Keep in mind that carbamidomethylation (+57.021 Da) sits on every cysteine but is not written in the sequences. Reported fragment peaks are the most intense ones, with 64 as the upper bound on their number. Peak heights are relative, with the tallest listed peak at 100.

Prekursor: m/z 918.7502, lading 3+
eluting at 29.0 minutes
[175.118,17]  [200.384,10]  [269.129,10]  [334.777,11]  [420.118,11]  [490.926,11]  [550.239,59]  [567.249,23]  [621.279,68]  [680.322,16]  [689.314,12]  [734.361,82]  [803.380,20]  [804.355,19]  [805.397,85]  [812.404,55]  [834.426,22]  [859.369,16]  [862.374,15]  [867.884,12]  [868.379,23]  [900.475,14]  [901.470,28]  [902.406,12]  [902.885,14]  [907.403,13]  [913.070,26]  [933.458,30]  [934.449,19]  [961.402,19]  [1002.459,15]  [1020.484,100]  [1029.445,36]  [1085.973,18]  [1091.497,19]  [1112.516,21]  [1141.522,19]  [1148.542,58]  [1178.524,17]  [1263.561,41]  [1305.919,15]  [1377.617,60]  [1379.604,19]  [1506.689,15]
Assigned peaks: y_1 +R 175.118 | y_4 +SCQ 550.239 | y_5 +A 621.279 | y_6 +L 734.361 | y_7 +A 805.397 | y_8 +Q 933.458 | y_9 +S 1020.484 | y_11 +GA 1148.542 | y_12 +D 1263.561 | y_18++ 1029.445 | y_19++ +I 1085.973 | y_21++ +GQ 1178.524 | b_8 834.426 | b_10 +YD 1112.516 | b_12 +HQ 1377.617 | b_12++ 689.314 | b_16++ 867.884 | y_9-H2O 1002.459 | y_20-NH3++ 1141.522 | b_6-NH3 567.249 | b_12-H2O++ 680.322 | b_16-NH3++ 859.369 | b_17-H2O++ 902.406 | b_17-NH3++ 902.885 | p-NH3+++ 913.070 | b_16++ 13C 868.379
Sequence: IGNNGQIHYDHQNDGASQALASCQR (firm, 99%)
Modifications: only the fixed ones
Elemental formula: C111H172N40O41S
Calculated mass: 2753.2324 Da
Precursor error: -1.3 ppm
Cleavages seen: 15 of 24
Neutral mass: 2753.229 Da
Residues the ladder does not order: I1-N4, G5-Q6, Y9-D10, H11-Q12, G15-A16, S22-Q24

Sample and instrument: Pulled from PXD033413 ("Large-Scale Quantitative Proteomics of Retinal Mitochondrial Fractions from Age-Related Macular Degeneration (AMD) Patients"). The biological material was derived from Homo sapiens. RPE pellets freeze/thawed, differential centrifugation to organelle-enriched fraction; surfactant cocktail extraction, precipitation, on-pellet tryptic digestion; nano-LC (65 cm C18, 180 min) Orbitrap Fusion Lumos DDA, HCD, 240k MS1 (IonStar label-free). The sample: material: retinal pigment epithelium, organelle-enriched fraction; clinical group: early AMD (Minnesota Grading System stage 2). The digesting enzyme was trypsin. Instrument | Orbitrap Fusion Lumos.